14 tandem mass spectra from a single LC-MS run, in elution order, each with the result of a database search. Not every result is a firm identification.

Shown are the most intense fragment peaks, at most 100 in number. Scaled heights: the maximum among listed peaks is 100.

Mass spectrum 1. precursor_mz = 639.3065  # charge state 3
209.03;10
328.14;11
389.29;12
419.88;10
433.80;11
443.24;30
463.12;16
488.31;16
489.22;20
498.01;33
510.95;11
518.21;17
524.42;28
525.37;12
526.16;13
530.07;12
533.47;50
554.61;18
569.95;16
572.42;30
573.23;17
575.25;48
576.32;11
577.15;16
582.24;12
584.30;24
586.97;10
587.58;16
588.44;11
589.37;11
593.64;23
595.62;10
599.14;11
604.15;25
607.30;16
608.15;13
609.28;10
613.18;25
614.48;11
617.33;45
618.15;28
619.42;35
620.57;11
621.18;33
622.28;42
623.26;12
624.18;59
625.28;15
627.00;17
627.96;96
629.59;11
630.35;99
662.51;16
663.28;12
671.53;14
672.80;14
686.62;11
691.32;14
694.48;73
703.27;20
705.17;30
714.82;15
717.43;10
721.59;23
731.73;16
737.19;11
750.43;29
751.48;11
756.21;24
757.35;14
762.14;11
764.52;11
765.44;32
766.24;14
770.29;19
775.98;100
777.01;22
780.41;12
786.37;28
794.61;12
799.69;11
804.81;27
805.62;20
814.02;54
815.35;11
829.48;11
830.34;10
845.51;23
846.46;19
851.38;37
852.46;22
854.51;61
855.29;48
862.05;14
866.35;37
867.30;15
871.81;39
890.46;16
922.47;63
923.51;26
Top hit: HAH[Carbamidomethyl]GDQYKATDFVVDR [30%]; else HAHGD[Carbamidomethyl]QYKATDFVVDR [25%]; else [Carbamidomethyl]-HAHGDQYKATDFVVDR [10%]; else other [35%]
Annotated peaks for the first candidate: {"b2": 209.03, "y3": 389.29, "b7++": 433.80, "y4": 488.31, "b8++": 498.01, "b9++": 533.47, "b5": 575.25, "b5 isotope": 576.32, "y10++": 607.30, "y11++": 671.53, "b6": 703.27, "b12++": 714.82, "y6": 750.43, "y6 isotope": 751.48, "b13++": 764.52, "b14++": 814.02, "y7": 851.38, "y7 isotope": 852.46, "y14++": 854.51, "b7": 866.35, "b7 isotope": 867.30, "b15++": 871.81, "y8": 922.47, "y8 isotope": 923.51}

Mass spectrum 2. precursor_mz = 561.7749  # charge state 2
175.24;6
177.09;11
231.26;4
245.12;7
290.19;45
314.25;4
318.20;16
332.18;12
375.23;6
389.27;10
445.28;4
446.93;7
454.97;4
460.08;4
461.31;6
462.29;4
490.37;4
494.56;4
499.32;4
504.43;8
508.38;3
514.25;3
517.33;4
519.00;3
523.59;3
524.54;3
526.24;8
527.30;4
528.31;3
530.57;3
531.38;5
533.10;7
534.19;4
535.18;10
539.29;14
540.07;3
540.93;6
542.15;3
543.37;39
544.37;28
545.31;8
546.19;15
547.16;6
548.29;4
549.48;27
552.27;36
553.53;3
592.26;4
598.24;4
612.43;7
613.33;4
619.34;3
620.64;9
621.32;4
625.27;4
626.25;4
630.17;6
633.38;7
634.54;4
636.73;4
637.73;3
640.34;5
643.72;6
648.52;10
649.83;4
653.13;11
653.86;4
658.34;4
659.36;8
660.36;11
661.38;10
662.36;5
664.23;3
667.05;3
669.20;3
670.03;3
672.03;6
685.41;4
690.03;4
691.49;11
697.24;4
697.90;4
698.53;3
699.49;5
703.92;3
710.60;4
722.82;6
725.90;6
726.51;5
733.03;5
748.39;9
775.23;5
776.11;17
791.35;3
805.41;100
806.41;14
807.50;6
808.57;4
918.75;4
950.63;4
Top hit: [Carbamidomethyl]-FLGDEETVR [85%]; else other [15%]
Monoisotopic mass: 1121.5353 Da
Matched intensity: 27%
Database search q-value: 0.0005
Annotated peaks: {"y1": 175.24, "a1": 177.09, "a2": 290.19, "b2": 318.20, "b4": 490.37, "b5": 619.34, "y5": 633.38, "y5 isotope": 634.54, "y6 or b6": 748.39, "y7": 805.41, "y7 isotope": 806.41}

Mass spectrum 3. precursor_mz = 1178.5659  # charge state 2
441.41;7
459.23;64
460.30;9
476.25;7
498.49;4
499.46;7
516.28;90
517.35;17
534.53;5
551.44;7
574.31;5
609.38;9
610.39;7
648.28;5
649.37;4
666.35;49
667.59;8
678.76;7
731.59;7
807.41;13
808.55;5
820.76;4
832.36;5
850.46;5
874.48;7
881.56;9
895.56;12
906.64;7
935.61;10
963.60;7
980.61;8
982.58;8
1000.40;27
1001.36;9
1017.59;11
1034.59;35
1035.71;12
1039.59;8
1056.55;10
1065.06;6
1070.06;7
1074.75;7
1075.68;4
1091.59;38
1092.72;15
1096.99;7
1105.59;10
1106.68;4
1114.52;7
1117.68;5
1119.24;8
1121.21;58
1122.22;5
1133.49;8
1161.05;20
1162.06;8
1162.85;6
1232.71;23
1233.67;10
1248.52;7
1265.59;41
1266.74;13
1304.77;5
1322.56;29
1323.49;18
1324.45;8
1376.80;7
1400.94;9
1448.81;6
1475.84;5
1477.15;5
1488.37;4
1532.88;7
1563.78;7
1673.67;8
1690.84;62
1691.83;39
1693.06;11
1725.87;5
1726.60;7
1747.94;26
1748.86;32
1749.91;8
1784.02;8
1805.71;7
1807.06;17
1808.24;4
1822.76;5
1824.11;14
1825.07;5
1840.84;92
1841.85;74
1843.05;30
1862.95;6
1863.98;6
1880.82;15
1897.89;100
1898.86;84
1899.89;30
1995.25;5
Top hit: DIKH[Carbamidomethyl]DPSLQPWSASYDPGSAK [40%]; else DIKHD[Carbamidomethyl]PSLQPWSASYDPGSAK [20%]; else [Carbamidomethyl]-DIKHDPSLQPWSASYDPGSAK [5%]; else other [35%]
Annotated peaks for the first candidate: {"y5": 459.23, "y5 isotope": 460.30, "b4": 551.44, "y6": 574.31, "b5-H2O": 648.28, "b5": 666.35, "y8-NH3": 807.41, "y8-NH3 isotope": 808.55, "b7-H2O": 832.36, "b7": 850.46, "y9": 895.56, "a8": 935.61, "b8": 963.60, "y10": 982.58, "y18++": 1000.40, "b9": 1091.59, "b9 isotope": 1092.72, "b20++": 1105.59, "y20++": 1121.21, "y12-NH3": 1248.52, "y12": 1265.59, "y12 isotope": 1266.74, "b13": 1532.88, "y16": 1690.84, "y16 isotope": 1691.83, "b16-NH3": 1880.82, "b16": 1897.89, "b16 isotope": 1898.86}

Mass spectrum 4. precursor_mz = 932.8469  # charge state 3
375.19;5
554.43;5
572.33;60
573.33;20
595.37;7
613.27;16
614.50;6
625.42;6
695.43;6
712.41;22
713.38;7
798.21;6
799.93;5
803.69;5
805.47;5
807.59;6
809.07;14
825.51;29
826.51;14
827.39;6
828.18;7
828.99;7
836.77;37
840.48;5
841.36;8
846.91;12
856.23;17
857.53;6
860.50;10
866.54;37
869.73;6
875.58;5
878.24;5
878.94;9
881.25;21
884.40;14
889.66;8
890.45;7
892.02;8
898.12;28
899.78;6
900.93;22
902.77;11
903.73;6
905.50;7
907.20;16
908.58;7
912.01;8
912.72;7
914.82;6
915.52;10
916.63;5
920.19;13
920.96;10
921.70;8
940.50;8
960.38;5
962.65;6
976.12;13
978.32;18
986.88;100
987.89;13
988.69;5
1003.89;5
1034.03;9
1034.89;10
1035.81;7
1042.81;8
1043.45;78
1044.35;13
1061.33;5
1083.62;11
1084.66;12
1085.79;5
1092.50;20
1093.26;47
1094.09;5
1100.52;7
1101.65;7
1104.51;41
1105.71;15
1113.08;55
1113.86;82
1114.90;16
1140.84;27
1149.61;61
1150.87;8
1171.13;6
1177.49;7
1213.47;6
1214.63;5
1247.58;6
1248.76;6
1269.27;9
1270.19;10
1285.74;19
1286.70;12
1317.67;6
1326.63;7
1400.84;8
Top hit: AENGKLVIN[Deamidated]GKPITIFQERDPTNIK [45%]; else AENGKLVINGKPITIFQ[Deamidated]ERDPTNIK [15%]; else AENGKLVINGKPITIFQERDPTN[Deamidated]IK [15%]; else AENGKLVINGKPITIFQER[Deamidated]DPTNIK [15%]
Annotated peaks for the first candidate: {"y5": 572.33, "y5 isotope": 573.33, "b6": 613.27, "b7": 712.41, "b7 isotope": 713.38, "b8": 825.51, "b8 isotope": 826.51, "y14++": 836.77, "y23+++": 866.54, "b24+++": 884.40, "y15++": 900.93, "y16-H2O++": 920.19, "b9": 940.50, "y17++": 986.88, "y18++": 1043.45, "y9-NH3 or y19-H2O++": 1083.62, "y19++": 1092.50, "y9": 1100.52, "b20++": 1113.08, "y20++": 1149.61, "y10": 1247.58, "y10 isotope": 1248.76, "b23++": 1269.27}

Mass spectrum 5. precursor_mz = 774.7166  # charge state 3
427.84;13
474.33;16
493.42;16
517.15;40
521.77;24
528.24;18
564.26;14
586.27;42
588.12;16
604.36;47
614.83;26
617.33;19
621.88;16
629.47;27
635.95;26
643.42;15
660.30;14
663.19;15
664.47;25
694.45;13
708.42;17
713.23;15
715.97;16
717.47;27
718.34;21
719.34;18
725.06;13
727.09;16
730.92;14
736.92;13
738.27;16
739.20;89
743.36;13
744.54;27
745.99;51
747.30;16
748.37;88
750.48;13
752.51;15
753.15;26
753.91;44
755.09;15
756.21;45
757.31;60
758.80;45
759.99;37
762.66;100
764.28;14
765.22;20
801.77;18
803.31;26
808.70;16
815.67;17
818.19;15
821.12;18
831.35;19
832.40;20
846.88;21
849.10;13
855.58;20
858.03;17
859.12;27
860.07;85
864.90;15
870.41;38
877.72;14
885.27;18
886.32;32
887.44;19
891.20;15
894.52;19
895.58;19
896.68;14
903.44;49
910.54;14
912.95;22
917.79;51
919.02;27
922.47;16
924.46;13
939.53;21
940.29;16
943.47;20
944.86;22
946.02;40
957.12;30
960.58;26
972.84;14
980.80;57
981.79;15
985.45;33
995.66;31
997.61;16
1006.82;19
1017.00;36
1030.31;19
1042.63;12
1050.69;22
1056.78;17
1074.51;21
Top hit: RGTGGVDTAAVAD[Carbamidomethyl]VYDISNIDR [55%]; else [Carbamidomethyl]-RGTGGVDTAAVADVYDISNIDR [10%]; else RGTGGVD[Carbamidomethyl]TAAVADVYDISNIDR [5%]; else other [30%]
Annotated peaks for the first candidate: {"b11++": 493.42, "y4": 517.15, "b6": 528.24, "y5": 604.36, "b13++": 614.83, "b7": 643.42, "b14++": 664.47, "y6": 717.47, "b15++": 745.99, "b16++": 803.31, "y7": 832.40, "b17++": 860.07, "b10": 886.32, "b10 isotope": 887.44, "b18++": 903.44, "b19++": 960.58, "b11": 985.45, "y8 or y19-H2O++": 995.66, "b20++": 1017.00, "b21++ or y21-H2O++": 1074.51}

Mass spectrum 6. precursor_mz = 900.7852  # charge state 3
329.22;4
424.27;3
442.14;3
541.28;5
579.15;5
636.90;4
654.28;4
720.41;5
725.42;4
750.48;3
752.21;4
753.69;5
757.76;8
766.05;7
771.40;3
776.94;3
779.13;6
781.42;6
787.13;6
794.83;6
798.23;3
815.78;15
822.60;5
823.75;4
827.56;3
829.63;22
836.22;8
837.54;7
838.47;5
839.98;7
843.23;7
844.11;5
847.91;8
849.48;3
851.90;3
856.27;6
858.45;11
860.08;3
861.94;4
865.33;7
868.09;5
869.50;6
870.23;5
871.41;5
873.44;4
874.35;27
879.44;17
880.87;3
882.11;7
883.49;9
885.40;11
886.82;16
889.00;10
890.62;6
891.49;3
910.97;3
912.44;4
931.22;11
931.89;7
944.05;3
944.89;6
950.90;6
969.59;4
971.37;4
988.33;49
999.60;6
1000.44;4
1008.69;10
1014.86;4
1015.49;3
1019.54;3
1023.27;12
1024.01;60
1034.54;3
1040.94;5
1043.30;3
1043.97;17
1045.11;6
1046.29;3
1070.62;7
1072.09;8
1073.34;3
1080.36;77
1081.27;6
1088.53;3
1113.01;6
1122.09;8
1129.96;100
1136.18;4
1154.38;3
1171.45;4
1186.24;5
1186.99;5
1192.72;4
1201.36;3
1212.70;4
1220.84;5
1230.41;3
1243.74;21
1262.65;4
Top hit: DVGGIVLANAC[Carbamidomethyl]GPC[Carbamidomethyl]IGQWDRK[Carboxymethyl]DIK [30%]; else other [70%]
Annotated peaks: {"b4": 329.22, "b5": 442.14, "b6": 541.28, "b8": 725.42, "y13++": 815.78, "y22+++": 829.63, "y14-H2O++": 886.82, "y15++": 931.22, "y16++": 988.33, "y17++": 1024.01, "y18++": 1080.36, "y19++": 1129.96, "y22++": 1243.74}

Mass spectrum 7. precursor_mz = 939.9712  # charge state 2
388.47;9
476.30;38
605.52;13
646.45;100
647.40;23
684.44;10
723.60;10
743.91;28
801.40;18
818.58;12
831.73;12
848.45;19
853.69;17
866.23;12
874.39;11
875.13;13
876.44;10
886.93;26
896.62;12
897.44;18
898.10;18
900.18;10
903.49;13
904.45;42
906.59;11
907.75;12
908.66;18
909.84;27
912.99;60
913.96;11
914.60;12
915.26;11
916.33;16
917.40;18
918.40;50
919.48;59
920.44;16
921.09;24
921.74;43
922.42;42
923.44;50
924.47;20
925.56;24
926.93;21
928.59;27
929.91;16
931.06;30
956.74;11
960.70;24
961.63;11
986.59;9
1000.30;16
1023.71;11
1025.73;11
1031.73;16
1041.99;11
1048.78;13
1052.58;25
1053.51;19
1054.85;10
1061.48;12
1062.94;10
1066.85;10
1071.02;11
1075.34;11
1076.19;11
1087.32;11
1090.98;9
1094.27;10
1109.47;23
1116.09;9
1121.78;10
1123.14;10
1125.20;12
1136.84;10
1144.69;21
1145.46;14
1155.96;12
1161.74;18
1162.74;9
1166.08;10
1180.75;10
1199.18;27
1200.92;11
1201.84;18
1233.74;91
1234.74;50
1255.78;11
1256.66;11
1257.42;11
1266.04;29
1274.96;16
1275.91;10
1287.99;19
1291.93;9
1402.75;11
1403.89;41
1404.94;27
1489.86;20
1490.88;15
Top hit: [Carbamidomethyl]-RFDEILEASDGIMVAR [25%]; else RFDE[Carbamidomethyl]ILEASDGIMVAR [20%]; else RFD[Carbamidomethyl]EILEASDGIMVAR [15%]; else other [40%]
Annotated peaks for the first candidate: {"y4 or b3": 476.30, "b4": 605.52, "y6": 646.45, "y6 isotope": 647.40, "b6": 831.73, "y8": 848.45, "y9": 919.48, "y9 isotope": 920.44, "parent-H2O++": 931.06, "b7": 960.70, "b7 isotope": 961.63, "y10": 1048.78, "y11": 1161.74, "y11 isotope": 1162.74, "b10": 1233.74, "b10 isotope": 1234.74, "y12": 1274.96, "y12 isotope": 1275.91, "y13": 1403.89, "y13 isotope": 1404.94}

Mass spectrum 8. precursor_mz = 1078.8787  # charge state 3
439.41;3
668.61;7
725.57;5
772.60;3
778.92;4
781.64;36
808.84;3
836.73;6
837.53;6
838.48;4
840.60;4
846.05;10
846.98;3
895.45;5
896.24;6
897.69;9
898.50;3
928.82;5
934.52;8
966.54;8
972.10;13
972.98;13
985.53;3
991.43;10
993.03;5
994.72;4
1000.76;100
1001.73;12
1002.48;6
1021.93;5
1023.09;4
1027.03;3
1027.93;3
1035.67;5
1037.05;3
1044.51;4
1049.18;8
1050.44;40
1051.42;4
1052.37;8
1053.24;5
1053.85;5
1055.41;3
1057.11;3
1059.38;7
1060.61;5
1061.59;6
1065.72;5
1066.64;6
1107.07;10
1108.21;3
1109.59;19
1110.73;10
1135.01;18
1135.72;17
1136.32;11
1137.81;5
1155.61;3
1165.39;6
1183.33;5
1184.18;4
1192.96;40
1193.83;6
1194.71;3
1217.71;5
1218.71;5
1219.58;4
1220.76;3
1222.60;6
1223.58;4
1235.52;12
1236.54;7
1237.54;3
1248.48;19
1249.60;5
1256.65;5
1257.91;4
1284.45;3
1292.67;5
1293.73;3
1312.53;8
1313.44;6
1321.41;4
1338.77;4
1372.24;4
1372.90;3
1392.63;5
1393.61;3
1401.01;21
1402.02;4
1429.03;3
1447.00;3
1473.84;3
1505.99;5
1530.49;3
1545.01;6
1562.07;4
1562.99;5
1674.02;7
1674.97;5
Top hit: YASIC[Carbamidomethyl]QQNGIVPIVEPEILPDGDHDLK[Carboxymethyl]R [60%]; else other [40%]
Annotated peaks: {"y13++": 781.64, "y24+++": 934.52, "y25+++": 972.10, "y17++ or y26+++": 1000.76, "y18++": 1050.44, "y19++": 1107.07, "y20++ or b10": 1135.72, "y21++": 1192.96, "y22-NH3++": 1248.48, "y22++": 1256.65, "y24++": 1401.01}

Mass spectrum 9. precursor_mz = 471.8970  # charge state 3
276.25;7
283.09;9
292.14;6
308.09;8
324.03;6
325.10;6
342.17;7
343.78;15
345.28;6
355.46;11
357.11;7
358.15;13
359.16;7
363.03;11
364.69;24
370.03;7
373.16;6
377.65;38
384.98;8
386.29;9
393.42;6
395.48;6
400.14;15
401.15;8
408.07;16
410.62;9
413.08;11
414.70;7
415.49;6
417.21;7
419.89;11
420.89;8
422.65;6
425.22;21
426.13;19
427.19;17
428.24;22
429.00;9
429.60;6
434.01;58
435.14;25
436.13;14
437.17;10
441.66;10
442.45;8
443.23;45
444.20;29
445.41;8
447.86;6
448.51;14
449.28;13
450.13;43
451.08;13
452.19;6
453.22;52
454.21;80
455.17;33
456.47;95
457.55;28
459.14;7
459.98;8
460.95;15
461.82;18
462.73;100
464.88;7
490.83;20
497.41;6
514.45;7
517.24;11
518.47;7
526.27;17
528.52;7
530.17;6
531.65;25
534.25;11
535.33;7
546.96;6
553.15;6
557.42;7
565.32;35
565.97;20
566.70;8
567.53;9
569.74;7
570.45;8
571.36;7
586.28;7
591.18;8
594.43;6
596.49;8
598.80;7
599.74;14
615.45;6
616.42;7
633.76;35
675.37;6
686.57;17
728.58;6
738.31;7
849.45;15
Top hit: VVDLM[Carbamidomethyl]AYMASKE [65%]; else [Carbamidomethyl]-VVDLMAYMASKE [5%]; else other [30%]
Annotated peaks for the first candidate: {"y2": 276.25, "b6++": 343.78, "y3": 363.03, "y6++": 364.69, "y7++": 400.14, "b7++": 425.22, "y4": 434.01, "b8++": 490.83, "b9++": 526.27, "y5": 565.32, "b5": 615.45, "b11++": 633.76, "b7": 849.45}

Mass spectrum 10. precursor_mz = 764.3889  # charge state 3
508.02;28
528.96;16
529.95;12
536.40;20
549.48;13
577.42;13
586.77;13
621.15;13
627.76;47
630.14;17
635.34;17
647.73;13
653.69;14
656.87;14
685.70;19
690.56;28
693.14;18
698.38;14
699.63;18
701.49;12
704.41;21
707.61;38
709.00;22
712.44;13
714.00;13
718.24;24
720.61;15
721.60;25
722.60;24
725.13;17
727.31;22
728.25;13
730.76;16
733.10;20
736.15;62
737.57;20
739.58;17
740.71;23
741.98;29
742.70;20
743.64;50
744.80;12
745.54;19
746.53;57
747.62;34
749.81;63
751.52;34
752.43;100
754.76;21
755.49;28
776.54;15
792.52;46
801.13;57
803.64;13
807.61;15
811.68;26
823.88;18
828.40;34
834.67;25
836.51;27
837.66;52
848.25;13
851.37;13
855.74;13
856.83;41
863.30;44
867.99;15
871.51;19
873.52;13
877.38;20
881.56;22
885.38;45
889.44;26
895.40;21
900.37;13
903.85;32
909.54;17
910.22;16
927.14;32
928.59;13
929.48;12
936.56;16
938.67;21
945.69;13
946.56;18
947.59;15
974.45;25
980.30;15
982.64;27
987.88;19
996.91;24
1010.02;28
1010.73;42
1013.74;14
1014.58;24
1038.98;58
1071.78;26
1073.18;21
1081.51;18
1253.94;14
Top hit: K[Carboxymethyl]IWC[Carbamidomethyl]FGPDGTGPNILTDITK [35%]; else other [65%]
Annotated peaks: {"y10++": 536.40, "y5": 577.42, "y6": 690.56, "y14++": 721.60, "y15++": 749.81, "b14-H2O++": 792.52, "b14++": 801.13, "y7": 803.64, "y17++": 903.85, "y9": 1014.58, "b19++": 1073.18}

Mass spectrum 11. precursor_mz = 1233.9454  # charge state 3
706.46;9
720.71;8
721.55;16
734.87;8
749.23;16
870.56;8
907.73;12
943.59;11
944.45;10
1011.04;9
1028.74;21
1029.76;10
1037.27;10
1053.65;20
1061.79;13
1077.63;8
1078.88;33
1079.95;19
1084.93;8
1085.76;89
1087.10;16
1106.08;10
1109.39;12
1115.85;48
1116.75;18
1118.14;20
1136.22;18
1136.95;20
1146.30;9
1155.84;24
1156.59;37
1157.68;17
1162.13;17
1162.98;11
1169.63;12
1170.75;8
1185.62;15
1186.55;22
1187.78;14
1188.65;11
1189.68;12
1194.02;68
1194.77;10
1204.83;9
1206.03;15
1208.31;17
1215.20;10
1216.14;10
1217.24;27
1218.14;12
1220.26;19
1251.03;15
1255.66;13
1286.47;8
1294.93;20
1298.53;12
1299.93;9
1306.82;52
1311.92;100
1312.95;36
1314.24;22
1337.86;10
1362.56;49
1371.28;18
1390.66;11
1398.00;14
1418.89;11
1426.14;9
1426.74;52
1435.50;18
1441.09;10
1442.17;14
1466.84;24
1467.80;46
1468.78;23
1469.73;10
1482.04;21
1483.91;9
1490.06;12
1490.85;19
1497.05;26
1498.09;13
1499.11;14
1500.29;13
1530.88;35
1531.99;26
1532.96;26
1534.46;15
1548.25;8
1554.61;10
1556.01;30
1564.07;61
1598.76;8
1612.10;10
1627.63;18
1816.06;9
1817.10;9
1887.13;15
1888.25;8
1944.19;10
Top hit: no confident match

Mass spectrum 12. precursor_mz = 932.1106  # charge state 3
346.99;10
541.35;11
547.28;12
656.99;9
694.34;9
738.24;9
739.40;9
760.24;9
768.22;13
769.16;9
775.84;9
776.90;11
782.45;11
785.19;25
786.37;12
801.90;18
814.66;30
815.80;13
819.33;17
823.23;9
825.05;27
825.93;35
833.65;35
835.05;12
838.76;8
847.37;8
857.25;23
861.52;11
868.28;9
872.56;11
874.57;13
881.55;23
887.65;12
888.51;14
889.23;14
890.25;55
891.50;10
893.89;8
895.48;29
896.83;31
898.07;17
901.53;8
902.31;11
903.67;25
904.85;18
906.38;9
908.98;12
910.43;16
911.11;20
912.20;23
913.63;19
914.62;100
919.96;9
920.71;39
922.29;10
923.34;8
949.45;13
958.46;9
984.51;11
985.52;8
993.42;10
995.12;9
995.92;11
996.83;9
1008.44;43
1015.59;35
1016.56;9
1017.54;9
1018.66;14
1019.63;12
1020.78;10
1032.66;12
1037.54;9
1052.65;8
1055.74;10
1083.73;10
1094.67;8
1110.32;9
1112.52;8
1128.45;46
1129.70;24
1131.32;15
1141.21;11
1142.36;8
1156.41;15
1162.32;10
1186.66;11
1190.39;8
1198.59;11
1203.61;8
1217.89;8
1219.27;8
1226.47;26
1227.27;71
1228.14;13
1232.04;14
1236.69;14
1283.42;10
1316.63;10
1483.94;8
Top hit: GGNIGDGGGAADRVINQILTEMDGM[Oxidation]STK via the M+1 peak [45%]; else GGNIGDGGGAADRVIN[Deamidated]QILTEMDGM[Oxidation]STK [30%]; else GGNIGDGGGAADRVINQ[Deamidated]ILTEMDGM[Oxidation]STK [15%]
Organism: Mus musculus
Annotated peaks for the first candidate: {"b10-NH3": 739.40, "b17++": 776.90, "y7": 785.19, "y7 isotope": 786.37, "b18++": 833.65, "b19++": 890.25, "y8": 914.62, "y9": 1015.59, "y9 isotope": 1016.56, "y20++": 1083.73, "y10": 1128.45, "y24-H2O++": 1217.89, "y25++": 1283.42}

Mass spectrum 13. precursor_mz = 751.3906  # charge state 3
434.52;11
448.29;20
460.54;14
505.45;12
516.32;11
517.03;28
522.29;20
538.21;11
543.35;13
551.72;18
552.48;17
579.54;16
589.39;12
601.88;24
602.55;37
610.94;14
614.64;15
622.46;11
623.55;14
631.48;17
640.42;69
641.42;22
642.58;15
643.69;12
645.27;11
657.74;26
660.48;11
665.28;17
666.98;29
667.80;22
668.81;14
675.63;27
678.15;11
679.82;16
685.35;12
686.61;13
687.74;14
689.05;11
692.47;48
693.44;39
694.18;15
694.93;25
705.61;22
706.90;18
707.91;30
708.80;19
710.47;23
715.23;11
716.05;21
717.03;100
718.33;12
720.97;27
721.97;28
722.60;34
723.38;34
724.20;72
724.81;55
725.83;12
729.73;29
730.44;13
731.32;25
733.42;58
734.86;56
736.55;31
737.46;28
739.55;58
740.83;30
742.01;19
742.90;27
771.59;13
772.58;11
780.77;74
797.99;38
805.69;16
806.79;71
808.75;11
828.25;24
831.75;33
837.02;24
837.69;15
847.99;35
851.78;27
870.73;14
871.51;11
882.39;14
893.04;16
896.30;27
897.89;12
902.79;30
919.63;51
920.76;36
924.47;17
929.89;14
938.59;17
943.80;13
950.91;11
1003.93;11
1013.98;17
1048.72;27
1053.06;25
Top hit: IRQELPFM[Oxidation]ATEN[Deamidated]IIMAMVK [60%]; else IRQELPFM[Oxidation]ATENIIMAMVK via the M+1 peak [20%]; else other [20%]
Annotated peaks for the first candidate: {"y4": 448.29, "b10++": 602.55, "b5": 640.42, "b5 isotope": 641.42, "b11++": 666.98, "y6": 692.47, "b12++": 724.81, "b13++": 780.77, "y14++": 806.79, "b14++": 837.69, "b16++": 938.59}

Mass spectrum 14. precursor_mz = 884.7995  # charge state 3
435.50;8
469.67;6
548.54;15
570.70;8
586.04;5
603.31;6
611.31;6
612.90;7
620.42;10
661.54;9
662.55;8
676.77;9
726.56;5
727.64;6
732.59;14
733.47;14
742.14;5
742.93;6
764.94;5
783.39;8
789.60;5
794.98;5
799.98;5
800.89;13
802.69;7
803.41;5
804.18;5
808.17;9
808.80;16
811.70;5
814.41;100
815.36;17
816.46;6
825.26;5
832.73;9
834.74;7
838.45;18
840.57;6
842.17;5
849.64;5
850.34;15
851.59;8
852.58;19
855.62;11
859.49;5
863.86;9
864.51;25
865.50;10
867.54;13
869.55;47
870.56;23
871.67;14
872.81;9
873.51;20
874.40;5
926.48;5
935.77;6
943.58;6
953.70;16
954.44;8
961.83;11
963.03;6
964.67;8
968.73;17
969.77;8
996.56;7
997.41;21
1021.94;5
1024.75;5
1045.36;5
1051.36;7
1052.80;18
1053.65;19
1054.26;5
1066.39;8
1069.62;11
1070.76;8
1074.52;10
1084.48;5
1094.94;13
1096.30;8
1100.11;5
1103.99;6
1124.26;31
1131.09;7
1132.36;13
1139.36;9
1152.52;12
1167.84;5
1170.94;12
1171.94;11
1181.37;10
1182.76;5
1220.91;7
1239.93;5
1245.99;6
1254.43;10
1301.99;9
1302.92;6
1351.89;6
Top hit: VIH[Carbamidomethyl]DNFGIVEGLMTTVHAITATQK [35%]; else [Carbamidomethyl]-VIHDNFGIVEGLMTTVHAITATQK [25%]; else VIHD[Carbamidomethyl]NFGIVEGLMTTVHAITATQK [15%]; else other [25%]
Annotated peaks for the first candidate: {"y5": 548.54, "y6": 661.54, "b12++": 676.77, "y7": 732.59, "b13++": 742.14, "y22+++": 814.41, "b7": 840.57, "y8-H2O": 851.59, "y8-NH3": 852.58, "y8": 869.55, "y8 isotope": 870.56, "b8": 953.70, "y9": 968.73, "y9 isotope": 969.77, "b9": 1052.80, "y20++": 1066.39, "y10": 1069.62, "y10 isotope": 1070.76, "b20-H2O++": 1094.94, "b21++": 1139.36, "y11": 1170.94, "y11 isotope": 1171.94, "y12": 1301.99, "y12 isotope": 1302.92, "b12": 1351.89}

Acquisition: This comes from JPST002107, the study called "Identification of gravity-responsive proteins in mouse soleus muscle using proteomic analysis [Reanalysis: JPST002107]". organism=Mus musculus. Soleus muscle proteins, apparently split into soluble and insoluble fractions, tryptic digestion, LC-MS/MS data-dependent acquisition on LTQ Orbitrap Elite; Mascot search against UniProt, 1% FDR; label-free quantification in Progenesis. The peptides come from proteins digested with trypsin. The measurements used LTQ Orbitrap Elite as the mass spectrometer and CID for fragmentation. Fragment m/z values are accurate only to about 0.5.